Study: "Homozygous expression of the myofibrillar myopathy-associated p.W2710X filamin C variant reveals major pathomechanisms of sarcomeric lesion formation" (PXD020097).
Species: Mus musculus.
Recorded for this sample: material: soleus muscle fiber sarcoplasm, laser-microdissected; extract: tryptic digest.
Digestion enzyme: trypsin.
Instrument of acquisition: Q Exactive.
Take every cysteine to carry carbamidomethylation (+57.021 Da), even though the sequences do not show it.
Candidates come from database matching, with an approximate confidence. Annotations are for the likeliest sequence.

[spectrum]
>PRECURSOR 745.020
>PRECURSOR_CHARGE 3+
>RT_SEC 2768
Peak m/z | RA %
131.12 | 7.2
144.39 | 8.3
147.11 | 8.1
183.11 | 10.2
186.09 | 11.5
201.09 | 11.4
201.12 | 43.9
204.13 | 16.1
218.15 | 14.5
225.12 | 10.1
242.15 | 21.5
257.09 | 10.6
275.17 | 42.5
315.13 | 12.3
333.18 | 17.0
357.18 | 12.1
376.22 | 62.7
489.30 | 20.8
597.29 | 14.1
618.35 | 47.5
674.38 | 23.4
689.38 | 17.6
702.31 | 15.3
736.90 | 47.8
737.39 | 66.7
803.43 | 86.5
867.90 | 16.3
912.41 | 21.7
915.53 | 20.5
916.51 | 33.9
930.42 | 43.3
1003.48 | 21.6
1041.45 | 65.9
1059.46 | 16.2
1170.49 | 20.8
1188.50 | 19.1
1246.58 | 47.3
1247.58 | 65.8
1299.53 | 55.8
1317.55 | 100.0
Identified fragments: nothing assigned
Candidate: not identified